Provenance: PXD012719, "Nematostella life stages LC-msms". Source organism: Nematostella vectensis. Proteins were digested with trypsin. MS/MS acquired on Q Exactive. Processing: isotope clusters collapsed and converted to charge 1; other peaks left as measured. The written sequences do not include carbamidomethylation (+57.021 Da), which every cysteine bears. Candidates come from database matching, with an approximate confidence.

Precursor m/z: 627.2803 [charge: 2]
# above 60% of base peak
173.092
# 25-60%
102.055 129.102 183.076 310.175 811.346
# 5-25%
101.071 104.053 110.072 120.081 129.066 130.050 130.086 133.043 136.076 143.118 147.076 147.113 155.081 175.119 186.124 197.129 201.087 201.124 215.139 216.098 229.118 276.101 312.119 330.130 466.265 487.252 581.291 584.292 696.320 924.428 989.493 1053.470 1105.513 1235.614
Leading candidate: EAELDDDGVYK
Assignment confidence: high, 99%
Close rivals: none found
Modifications: none; Molecular formula: C53H80N12O23; Share of listed intensity explained: 64%; Cleavages seen: 8 of 10; Taxon: Nematostella vectensis; Neutral mass: 1252.546 Da; Stretches of unproven order: E1-A2, G8-V9
Fragment ions: y1 147.113, y2 310.175, y4 466.265, y5 581.291, y6 696.320, y7 811.346, y8 924.428, y9 1053.470, b2 201.087, b3 330.130, y1-H2O 129.102, y1-NH3 130.086, b2-H2O 183.076, b3-H2O 312.119, a1 102.055, a2 173.092, int. LD-CO 201.124, int. LD 229.118, imm(Y) 136.076